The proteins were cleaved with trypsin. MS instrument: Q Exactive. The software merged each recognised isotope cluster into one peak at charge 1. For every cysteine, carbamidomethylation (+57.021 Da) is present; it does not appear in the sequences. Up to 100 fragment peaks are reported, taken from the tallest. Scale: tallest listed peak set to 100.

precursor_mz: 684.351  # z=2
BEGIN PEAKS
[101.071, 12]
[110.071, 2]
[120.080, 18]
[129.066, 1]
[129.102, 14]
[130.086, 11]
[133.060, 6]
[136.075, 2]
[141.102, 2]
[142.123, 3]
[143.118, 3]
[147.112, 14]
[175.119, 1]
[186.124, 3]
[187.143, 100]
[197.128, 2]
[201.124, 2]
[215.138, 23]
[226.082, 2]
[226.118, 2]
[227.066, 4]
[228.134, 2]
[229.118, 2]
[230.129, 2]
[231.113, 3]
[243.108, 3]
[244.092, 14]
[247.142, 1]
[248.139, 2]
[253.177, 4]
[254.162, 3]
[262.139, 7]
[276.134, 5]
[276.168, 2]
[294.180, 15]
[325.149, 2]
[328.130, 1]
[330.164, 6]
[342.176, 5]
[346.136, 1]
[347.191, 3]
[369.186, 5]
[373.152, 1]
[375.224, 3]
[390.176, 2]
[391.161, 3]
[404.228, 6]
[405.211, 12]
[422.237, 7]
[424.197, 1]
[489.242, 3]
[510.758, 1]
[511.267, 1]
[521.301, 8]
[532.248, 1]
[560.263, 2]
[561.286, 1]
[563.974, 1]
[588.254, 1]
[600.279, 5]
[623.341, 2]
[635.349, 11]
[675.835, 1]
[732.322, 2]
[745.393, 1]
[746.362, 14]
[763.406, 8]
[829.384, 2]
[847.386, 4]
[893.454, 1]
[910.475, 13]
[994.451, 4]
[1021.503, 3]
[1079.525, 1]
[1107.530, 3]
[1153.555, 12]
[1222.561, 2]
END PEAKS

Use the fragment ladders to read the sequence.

The precursor at m/z 684.351 with charge 2+ has a neutral mass of 1366.687 Da.

y ladder (C-terminus first), start = water + proton (19.018):
y1 147.112: +128.094 = K
y2 294.180: +147.068 = F
y3 422.237: +128.057 = Q
y4 521.301: +99.064 = V
y5 635.349: +114.048 = N
y6 763.406: +128.057 = Q
y7 910.475: +147.069 = F
y9 1153.555: +243.080 = maybe D + Q, or E + N; order not shown
MH+ minus the last y ion: 214.14 = maybe L/I + T; order not shown

b ions, from the N-terminus, starting at a proton (1.007):
b2 215.138: +214.131 = maybe L/I + T; order not shown
b3 330.164: +115.026 = D
b(n) 847.386: +517.222 = an unread stretch

Joining the ladders at b 330.164 and y 910.475: 128.06 = Q

Sequence with mass gaps: [214.131]DQFQNVQFK.

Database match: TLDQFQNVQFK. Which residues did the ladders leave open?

TL weighs 214.132, for the gap of 214.131.
Whole peptide: calculated 1366.688 Da, measured 1366.687.

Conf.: 99%
Annotated peaks:
ion	m/z
y(1)+ +K	147.112
y(2)+ +F	294.180
y(3)+ +Q	422.237
y(4)+ +V	521.301
y(5)+ +N	635.349
y(6)+ +Q	763.406
y(7)+ +F	910.475
y(9)+ +DQ	1153.555
b(2)+ +TL	215.138
b(3)+ +D	330.164
b(7)+	847.386
y(1)-H2O+	129.102
y(1)-NH3+	130.086
y(2)-H2O+	276.168
y(3)-H2O+	404.228
y(3)-NH3+	405.211
y(7)-NH3+	893.454
y(8)-NH3+	1021.503
b(2)-H2O+	197.128
b(7)-H2O+	829.384
a(2)+	187.143
parent-NH3++	675.835
int LD-CO	201.124
int VQ	228.134
int LD	229.118
int QN	243.108
int DQ	244.092
int QF-CO	248.139
int QF	276.134
int QNV	342.176
int FQN	390.176
int DQF	391.161
int FQNV	489.242
imm Q	101.071
imm F	120.080